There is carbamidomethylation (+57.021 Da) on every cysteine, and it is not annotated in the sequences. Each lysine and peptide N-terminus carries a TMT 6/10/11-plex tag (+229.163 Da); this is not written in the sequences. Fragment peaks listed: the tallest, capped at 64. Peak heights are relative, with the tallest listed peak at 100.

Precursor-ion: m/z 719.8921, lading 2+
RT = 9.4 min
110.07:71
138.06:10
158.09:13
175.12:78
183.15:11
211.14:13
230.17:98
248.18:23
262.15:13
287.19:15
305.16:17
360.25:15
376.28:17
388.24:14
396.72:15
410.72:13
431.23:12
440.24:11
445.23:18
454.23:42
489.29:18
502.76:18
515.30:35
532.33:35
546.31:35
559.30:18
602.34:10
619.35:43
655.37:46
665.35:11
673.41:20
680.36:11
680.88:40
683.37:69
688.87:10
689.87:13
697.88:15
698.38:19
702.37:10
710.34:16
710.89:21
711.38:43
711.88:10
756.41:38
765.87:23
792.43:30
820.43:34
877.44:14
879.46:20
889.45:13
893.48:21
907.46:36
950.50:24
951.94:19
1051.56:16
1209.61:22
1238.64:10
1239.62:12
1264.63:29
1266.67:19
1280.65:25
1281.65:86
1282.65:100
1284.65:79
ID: GTTGHHSPLFR
Chance of being right: 99%
Elemental formula: C61[13C]4H100N19[15N]O17 | Error: +1.2 ppm | Bonds covered: 10 of 10 | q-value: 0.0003 | From protein: Chitinase-3-like protein 1 (CHI3L1, P36222) | Residues: 214-224 | Protein's organism: Homo sapiens | Neutral mass: 1437.770 Da | Order not fixed by the main ion series: none
Fragment matches: 175.12 y1+; 532.33 y4+; 619.35 y5+; 756.41 y6+; 893.48 y7+; 950.50 y8+; 1051.56 y9+; 287.19 b1+; 388.24 b2+; 489.29 b3+; 546.31 b4+; 683.37 b5+; 820.43 b6+; 410.72 b6++; 907.46 b7+; 454.23 b7++; 502.76 b8++; 559.30 b9++; 158.09 y1-NH3+; 305.16 y2-NH3+; 515.30 y4-NH3+; 665.35 b5-H2O+; 889.45 b7-H2O+; 445.23 b7-H2O++; 360.25 a2+; 655.37 a5+; 792.43 a6+; 879.46 a7+; 710.89 precursor-H2O++; 711.38 precursor-NH3++; 183.15 internal PL-CO; 211.14 internal PL; 110.07 immonium H; 230.17 whole tag

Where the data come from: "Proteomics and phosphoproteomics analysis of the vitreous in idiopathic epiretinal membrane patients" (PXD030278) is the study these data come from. Material from Homo sapiens was analysed. The sample: material: vitreous humor. Proteins were cut into peptides with trypsin. Mass spectrometer Orbitrap Exploris 480, fragmentation HCD.